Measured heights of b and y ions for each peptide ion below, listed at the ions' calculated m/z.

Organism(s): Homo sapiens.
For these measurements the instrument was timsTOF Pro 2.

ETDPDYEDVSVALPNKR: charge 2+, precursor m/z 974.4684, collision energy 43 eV
```text
[514.310,84%] [y4]
[558.204,100%] [b5]
[627.394,89%] [y5]
[698.431,45%] [y6]
[721.268,32%] [b6]
[797.499,30%] [y7]
[850.310,32%] [b7]
[983.600,47%] [y9]
[1098.627,59%] [y10]
```

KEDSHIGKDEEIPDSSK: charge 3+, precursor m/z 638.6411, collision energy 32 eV
```text
[321.177,53%] [y3]
[373.172,74%] [b3]
[436.204,59%] [y4]
[460.204,82%] [b4]
[533.257,65%] [y5]
[570.270,53%] [b10++]
[574.278,100%] [y10++]
[597.263,57%] [b5]
[634.791,86%] [b11++]
[646.341,40%] [y6]
[691.333,38%] [b12++]
[767.368,11%] [b7]
[771.376,86%] [y14++]
[797.373,60%] [b14++]
[828.889,79%] [y15++]
[893.411,91%] [y16++]
[904.426,63%] [y8]
[1019.453,32%] [y9]
[1147.548,29%] [y10]
```

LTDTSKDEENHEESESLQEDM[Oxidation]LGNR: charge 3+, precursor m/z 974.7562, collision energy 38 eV
```text
[346.183,100%] [y3]
[518.246,58%] [b5]
[606.303,74%] [y5]
[721.330,91%] [y6]
[850.372,61%] [y7]
[916.377,67%] [b16++]
[1178.547,62%] [y10]
[1270.555,58%] [b11]
```

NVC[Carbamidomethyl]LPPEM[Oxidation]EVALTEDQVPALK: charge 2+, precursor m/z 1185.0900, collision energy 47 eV
```text
[331.234,73%] [y3]
[374.149,89%] [b3]
[428.287,80%] [y4]
[487.233,98%] [b4]
[770.441,95%] [y7]
[1184.652,74%] [y11]
[1185.528,100%] [b10]
```

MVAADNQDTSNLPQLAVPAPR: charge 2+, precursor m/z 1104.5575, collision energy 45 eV
```text
[440.262,100%] [y4]
[488.217,56%] [b5]
[539.330,86%] [y5]
[946.393,41%] [b9]
[948.562,48%] [y9]
[1061.647,26%] [y10]
```